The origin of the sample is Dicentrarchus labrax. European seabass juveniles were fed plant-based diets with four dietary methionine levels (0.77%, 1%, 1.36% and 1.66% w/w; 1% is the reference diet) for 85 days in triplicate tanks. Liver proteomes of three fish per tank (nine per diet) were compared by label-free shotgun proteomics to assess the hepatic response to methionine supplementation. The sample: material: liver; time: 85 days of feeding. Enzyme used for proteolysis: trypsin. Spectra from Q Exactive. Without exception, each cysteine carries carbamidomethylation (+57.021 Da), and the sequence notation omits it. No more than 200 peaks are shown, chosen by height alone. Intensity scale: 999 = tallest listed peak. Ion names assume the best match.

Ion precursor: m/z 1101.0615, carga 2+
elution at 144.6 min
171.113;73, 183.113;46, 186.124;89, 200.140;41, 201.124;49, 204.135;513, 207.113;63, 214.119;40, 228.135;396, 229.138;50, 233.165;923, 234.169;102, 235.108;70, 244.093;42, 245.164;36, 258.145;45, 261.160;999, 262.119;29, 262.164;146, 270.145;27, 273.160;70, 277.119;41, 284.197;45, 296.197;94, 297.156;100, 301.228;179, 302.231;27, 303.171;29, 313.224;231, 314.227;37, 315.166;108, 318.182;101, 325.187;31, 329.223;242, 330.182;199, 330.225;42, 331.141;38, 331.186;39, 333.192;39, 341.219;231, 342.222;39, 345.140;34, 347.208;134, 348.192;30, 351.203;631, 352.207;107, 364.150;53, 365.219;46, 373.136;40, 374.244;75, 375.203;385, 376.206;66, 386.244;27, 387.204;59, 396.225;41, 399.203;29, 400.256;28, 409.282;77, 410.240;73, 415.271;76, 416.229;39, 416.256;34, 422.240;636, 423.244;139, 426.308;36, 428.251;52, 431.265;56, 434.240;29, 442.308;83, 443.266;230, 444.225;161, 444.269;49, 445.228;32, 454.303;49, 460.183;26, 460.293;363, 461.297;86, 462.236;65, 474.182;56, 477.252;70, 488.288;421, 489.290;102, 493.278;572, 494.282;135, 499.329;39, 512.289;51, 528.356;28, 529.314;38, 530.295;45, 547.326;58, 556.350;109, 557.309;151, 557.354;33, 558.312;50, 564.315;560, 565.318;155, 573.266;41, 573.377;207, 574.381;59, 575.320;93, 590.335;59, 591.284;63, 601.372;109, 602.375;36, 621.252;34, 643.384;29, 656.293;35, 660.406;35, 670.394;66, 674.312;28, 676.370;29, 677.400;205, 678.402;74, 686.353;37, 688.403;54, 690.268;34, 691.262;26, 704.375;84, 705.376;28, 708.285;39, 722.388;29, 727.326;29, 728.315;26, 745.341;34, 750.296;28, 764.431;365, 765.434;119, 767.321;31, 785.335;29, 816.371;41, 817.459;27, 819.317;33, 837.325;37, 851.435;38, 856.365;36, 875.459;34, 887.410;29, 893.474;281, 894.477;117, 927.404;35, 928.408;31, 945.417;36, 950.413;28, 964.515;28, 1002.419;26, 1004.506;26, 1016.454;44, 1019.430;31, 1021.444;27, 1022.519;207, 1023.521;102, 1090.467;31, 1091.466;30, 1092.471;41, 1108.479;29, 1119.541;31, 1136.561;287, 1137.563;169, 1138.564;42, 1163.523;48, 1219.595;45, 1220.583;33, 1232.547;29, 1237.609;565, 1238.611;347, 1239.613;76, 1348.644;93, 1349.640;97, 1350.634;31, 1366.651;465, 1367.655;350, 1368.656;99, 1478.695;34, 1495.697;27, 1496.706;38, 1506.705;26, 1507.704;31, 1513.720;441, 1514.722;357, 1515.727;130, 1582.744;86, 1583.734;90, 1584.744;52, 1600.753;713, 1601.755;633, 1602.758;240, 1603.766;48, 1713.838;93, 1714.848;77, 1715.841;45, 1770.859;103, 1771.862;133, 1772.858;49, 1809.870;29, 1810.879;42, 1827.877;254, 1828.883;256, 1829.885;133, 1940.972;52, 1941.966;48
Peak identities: internal-IG 171.11, internal-LS-H2O 183.11, y2-H2O 186.12, internal-LS 201.12, y2 204.14, internal-SF-CO 207.11, internal-AAA 214.12, internal-IGG 228.14, internal-IGG iso1 229.14, a2 233.17, a2 iso1 234.17, internal-SF 235.11, internal-NE 244.09, internal-GLS 258.15, b2 261.16, b2 iso1 262.16, internal-FE 277.12, internal-GGLS 315.17, internal-FIG 318.18, internal-LSF-H2O 330.18, internal-LSF-H2O iso1 331.19, y3-H2O 333.19, internal-IGGL 341.22, internal-IGGL iso1 342.22, internal-ETN 345.14, internal-LSF 348.19, y3 351.20, y3 iso1 352.21, internal-SFE 364.15, internal-NEE 373.14, b3 374.24, internal-FIGG 375.20, internal-FIGG iso1 376.21, y4 422.24, y4 iso1 423.24, b4 431.27, a5 460.29, a5 iso1 461.30, internal-ETNE 474.18, b5 488.29, b5 iso1 489.29, y5 493.28, y5 iso1 494.28, y6 564.32, y6 iso1 565.32, a6 573.38, a6 iso1 574.38, b6 601.37, b6 iso1 602.38, a7 660.41, b7-H2O 670.39, y7 677.40, y7 iso1 678.40, b7 688.40, y8 764.43, y8 iso1 765.43, b8-H2O 817.46, y9-H2O 875.46, y9 893.47, y9 iso1 894.48, b9 964.52, y10-H2O 1004.51, y10 1022.52, y10 iso1 1023.52, y11-NH3 1119.54, y11 1136.56, y11 iso1 1137.56, y11 iso2 1138.56, y12-H2O 1219.60, y12-NH3 1220.58, y12 1237.61, y12 iso1 1238.61, y12 iso2 1239.61, y13-H2O 1348.64, y13-H2O iso1 1349.64, y13-H2O iso2 1350.63, y13 1366.65, y13 iso1 1367.66, y13 iso2 1368.66, y14-H2O 1495.70, y14-NH3 1496.71, b14-H2O 1506.71, b14-NH3 1507.70, y14 1513.72, y14 iso1 1514.72, y14 iso2 1515.73, y15-H2O 1582.74, y15-H2O iso1 1583.73, y15-H2O iso2 1584.74, y15 1600.75, y15 iso1 1601.76, y15 iso2 1602.76, y15 iso3 1603.77, y16 1713.84, y16 iso1 1714.85, y16 iso2 1715.84, y17 1770.86, y17 iso1 1771.86, y17 iso2 1772.86, y18-H2O 1809.87, y18-H2O iso1 1810.88, y18 1827.88, y18 iso1 1828.88, y18 iso2 1829.89, y19 1940.97, y19 iso1 1941.97
Best match: LFIGGLSFETNEESLAAAFGK
Match confidence: firm
PTMs: none
Formula: C101H153N23O32
Calculated monoisotopic mass: 2200.1052 Da
Bonds covered: 18 of 20
From protein: RRM domain-containing protein (cirbpa, A0A8P4KE24)
Taxon: Dicentrarchus labrax
Precursor neutral mass: 2200.108 Da